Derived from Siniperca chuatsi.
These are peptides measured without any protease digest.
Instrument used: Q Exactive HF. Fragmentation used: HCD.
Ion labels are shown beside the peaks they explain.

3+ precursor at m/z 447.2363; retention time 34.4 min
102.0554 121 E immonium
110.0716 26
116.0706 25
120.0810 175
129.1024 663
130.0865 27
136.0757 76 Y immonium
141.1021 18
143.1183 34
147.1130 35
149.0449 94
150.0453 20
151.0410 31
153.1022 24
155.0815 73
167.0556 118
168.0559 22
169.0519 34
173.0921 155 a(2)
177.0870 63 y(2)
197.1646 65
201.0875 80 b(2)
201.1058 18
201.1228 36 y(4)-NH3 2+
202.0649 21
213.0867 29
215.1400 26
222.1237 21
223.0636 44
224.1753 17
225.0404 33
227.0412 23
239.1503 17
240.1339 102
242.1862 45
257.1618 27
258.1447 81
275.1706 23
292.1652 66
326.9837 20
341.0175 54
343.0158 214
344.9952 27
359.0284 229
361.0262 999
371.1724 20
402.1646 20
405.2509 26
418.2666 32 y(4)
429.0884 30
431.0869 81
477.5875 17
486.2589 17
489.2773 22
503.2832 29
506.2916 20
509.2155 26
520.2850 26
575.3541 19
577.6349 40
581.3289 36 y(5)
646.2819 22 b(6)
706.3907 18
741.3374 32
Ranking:
- AEEKMGIYKLTG, 90%
Modifications: none
Molecular formula: C59H98N14O19S
Calculated mass: 1338.6853 Da
Error: +1.3 ppm
Neutral mass: 1338.687 Da